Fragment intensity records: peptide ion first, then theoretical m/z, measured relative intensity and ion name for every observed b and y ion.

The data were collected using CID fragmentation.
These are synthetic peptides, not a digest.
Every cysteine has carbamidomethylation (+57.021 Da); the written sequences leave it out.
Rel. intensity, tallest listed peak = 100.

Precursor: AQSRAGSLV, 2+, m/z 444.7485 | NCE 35
200.103   32 <b2>
231.170   13 <y2>
287.135   4 <b3>
318.202   3 <y3>
329.667   5 <b7(2+)>
345.201   3 <y7(2+)>
375.224   3 <y4>
386.209   67 <b8(2+)>
409.230   11 <y8(2+)>
514.273   7 <b5>
571.295   10 <b6>
602.362   9 <y6>
658.327   23 <b7>
689.394   100 <y7>
771.411   45 <b8>

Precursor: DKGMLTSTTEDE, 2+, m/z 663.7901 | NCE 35
244.129   2 <b2>
263.087   20 <y2>
392.130   5 <y3>
432.191   17 <b4>
493.178   18 <y4>
532.750   2 <b10(2+)>
545.275   62 <b5>
590.264   21 <b11(2+)>
594.225   18 <y5>
606.277   7 <y11(2+)>
646.323   100 <b6>
681.257   45 <y6>
733.355   20 <b7>
782.305   59 <y7>
834.403   25 <b8>
895.389   31 <y8>
935.450   17 <b9>
1026.430   2 <y9>
1064.493   41 <b10>
1083.451   11 <y10>
1179.520   19 <b11>

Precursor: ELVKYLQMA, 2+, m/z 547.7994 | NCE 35
221.095   77 <y2>
243.134   17 <b2>
342.202   11 <b3>
349.154   51 <y3>
373.726   6 <b6(2+)>
377.202   6 <y6(2+)>
426.736   9 <y7(2+)>
437.755   31 <b7(2+)>
462.238   23 <y4>
470.297   29 <b4>
483.278   23 <y8(2+)>
503.276   100 <b8(2+)>
625.301   51 <y5>
633.361   20 <b5>
746.445   51 <b6>
753.396   63 <y6>
852.465   34 <y7>
874.503   83 <b7>

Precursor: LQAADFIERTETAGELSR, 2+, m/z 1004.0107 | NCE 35
375.235   5 <y3>
560.291   9 <y10(2+)>
561.299   5 <y5>
624.813   1 <y11(2+)>
632.336   3 <y6>
681.355   2 <y12(2+)>
733.384   20 <y7>
752.376   1 <b14(2+)>
754.889   100 <y13(2+)>
759.404   2 <b7>
812.402   5 <y14(2+)>
816.897   1 <b15(2+)>
847.921   3 <y15(2+)>
862.427   6 <y8>
883.439   6 <y16(2+)>
888.446   3 <b8>
916.955   2 <b17(2+)>
947.469   4 <y17(2+)>
963.474   16 <y9>
1044.547   4 <b9>
1119.575   6 <y10>
1145.595   2 <b10>
1248.618   1 <y11>
1274.638   15 <b11>
1375.685   4 <b12>
1446.722   5 <b13>
1503.744   2 <b14>
1632.786   11 <b15>
1832.902   5 <b17>

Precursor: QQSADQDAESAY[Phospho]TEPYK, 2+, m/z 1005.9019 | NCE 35
310.176   3 <y2>
407.229   70 <y3>
519.713   5 <y8(2+)>
530.221   4 <b5>
536.271   10 <y4>
584.234   2 <y9(2+)>
637.319   32 <y5>
658.279   3 <b6>
741.295   3 <y12(2+)>
773.306   9 <b7>
798.809   9 <y13(2+)>
834.327   17 <y14(2+)>
844.343   9 <b8>
877.843   19 <y15(2+)>
880.349   59 <y6>
951.386   18 <y7>
973.386   18 <b9>
1038.418   100 <y8>
1060.418   1 <b10>
1131.455   5 <b11>
1167.461   31 <y9>
1238.498   42 <y10>
1353.525   39 <y11>
1374.484   3 <b12>
1475.532   3 <b13>
1481.583   6 <y12>
1596.610   16 <y13>
1604.575   12 <b14>
1667.647   4 <y14>
1754.679   9 <y15>
1864.691   2 <b16>

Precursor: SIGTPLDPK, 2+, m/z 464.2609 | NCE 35
147.113   3 <y1>
201.123   28 <b2>
244.166   23 <y2>
258.145   4 <b3>
285.168   3 <y5(2+)>
335.692   2 <y6(2+)>
359.193   26 <y3>
364.203   5 <y7(2+)>
420.745   5 <y8(2+)>
456.245   51 <b5>
569.329   48 <y5>
670.377   5 <y6>
684.356   20 <b7>
727.398   100 <y7>
781.409   4 <b8>

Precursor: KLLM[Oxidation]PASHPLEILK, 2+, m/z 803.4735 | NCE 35
260.197   6 <y2>
355.270   6 <b3>
373.281   9 <y3>
502.324   12 <y4>
552.824   24 <y10(2+)>
615.408   3 <y5>
617.337   50 <b11(2+)>
626.342   12 <y11(2+)>
670.396   6 <b6>
673.879   76 <b12(2+)>
682.884   21 <y12(2+)>
712.460   32 <y6>
730.421   65 <b13(2+)>
739.426   50 <y13(2+)>
757.428   9 <b7>
849.519   12 <y7>
894.487   18 <b8>
936.551   12 <y8>
1007.588   3 <y9>
1104.623   100 <b10>
1233.666   12 <b11>
1251.677   12 <y11>
1346.750   9 <b12>
1364.761   6 <y12>
1459.834   3 <b13>

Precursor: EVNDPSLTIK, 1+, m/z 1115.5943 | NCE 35
361.245   2 <y3>
458.188   1 <b4>
474.329   2 <y4>
658.413   100 <y6>
755.357   6 <b7>
773.440   3 <y7>
856.405   9 <b8>
887.483   4 <y8>
969.489   8 <b9>
986.552   3 <y9>

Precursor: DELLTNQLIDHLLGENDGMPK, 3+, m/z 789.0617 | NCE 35
244.166   8 <y2>
245.077   8 <b2>
358.161   14 <b3>
375.206   1 <y3>
432.228   3 <y4>
471.245   7 <b4>
480.726   1 <y9(2+)>
547.254   2 <y5>
572.293   3 <b5>
646.828   25 <b11(2+)>
661.297   7 <y6>
663.311   6 <y12(2+)>
686.336   2 <b6>
703.370   22 <b12(2+)>
719.853   14 <y13(2+)>
759.912   38 <b13(2+)>
776.395   8 <y14(2+)>
814.394   1 <b7>
840.425   5 <y15(2+)>
847.361   58 <y8>
852.944   2 <b15(2+)>
897.446   23 <y16(2+)>
909.965   3 <b16(2+)>
927.478   3 <b8>
947.970   100 <y17(2+)>
960.445   8 <y9>
967.479   3 <b17(2+)>
995.989   11 <b18(2+)>
1004.512   63 <y18(2+)>
1040.562   3 <b9>
1061.510   64 <b19(2+)>
1292.648   1 <b11>
1405.732   3 <b12>
1518.816   2 <b13>

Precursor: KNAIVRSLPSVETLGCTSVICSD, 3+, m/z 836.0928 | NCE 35
341.722   2 <b6(2+)>
381.107   13 <y3>
385.238   1 <b7(2+)>
427.266   3 <b4>
441.780   13 <b8(2+)>
490.306   2 <b9(2+)>
494.192   9 <y4>
526.335   2 <b5>
533.822   4 <b10(2+)>
583.356   10 <b11(2+)>
593.260   4 <y5>
647.878   10 <b12(2+)>
680.292   6 <y6>
682.436   4 <b6>
698.401   11 <b13(2+)>
754.943   38 <b14(2+)>
769.468   59 <b7>
781.340   4 <y7>
783.454   13 <b15(2+)>
863.469   11 <b16(2+)>
882.552   2 <b8>
913.993   8 <b17(2+)>
941.370   4 <y8>
957.509   11 <b18(2+)>
979.605   2 <b9>
990.972   2 <y18(2+)>
998.392   29 <y9>
1007.044   75 <b19(2+)>
1040.506   3 <y19(2+)>
1063.586   100 <b20(2+)>
1066.637   2 <b10>
1097.048   4 <y20(2+)>
1111.476   5 <y10>
1132.567   2 <y21(2+)>
1143.601   40 <b21(2+)>
1165.705   1 <b11>
1187.117   4 <b22(2+)>
1189.588   3 <y22(2+)>
1212.524   4 <y11>
1341.566   4 <y12>
1624.719   3 <y15>

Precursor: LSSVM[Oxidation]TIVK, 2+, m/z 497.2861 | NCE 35
147.113   3 <y1>
201.123   23 <b2>
246.181   6 <y2>
288.155   14 <b3>
359.265   4 <y3>
387.224   4 <b4>
397.228   19 <y7(2+)>
440.744   7 <y8(2+)>
460.313   9 <y4>
534.259   2 <b5>
607.348   26 <y5>
706.417   16 <y6>
748.391   3 <b7>
793.449   100 <y7>
847.459   7 <b8>
880.481   24 <y8>